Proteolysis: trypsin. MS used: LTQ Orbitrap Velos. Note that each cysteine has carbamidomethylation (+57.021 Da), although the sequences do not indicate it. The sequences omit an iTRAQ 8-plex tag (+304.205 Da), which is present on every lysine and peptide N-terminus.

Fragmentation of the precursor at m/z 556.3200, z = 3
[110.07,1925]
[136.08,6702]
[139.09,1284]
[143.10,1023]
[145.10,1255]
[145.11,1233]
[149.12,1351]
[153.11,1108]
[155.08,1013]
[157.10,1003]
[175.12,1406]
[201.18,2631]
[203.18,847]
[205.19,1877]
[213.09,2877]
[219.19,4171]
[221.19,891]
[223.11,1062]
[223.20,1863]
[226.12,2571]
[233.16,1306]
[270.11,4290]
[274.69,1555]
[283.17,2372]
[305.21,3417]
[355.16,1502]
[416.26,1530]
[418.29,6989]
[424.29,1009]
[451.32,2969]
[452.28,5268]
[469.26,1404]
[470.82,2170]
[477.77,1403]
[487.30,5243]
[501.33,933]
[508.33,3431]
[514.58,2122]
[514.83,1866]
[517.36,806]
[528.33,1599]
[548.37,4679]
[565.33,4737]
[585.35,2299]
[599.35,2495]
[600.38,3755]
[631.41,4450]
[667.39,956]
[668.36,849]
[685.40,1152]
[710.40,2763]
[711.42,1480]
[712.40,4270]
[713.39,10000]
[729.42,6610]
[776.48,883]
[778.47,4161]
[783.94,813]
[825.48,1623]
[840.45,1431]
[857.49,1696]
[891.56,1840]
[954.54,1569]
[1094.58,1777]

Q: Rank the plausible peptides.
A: FFNPQEIAALGR, very likely, 90%

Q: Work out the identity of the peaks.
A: {"175.12": "y1", "355.16": "int. PQE", "416.26": "y4", "424.29": "a1", "452.28": "b1", "469.26": "y9-NH3^2+", "477.77": "y9^2+", "487.30": "y5", "599.35": "b2", "600.38": "y6", "685.40": "a3", "711.42": "y7-H2O", "712.40": "y7-NH3", "713.39": "b3", "729.42": "y7", "840.45": "y8-NH3", "857.49": "y8", "954.54": "y9"}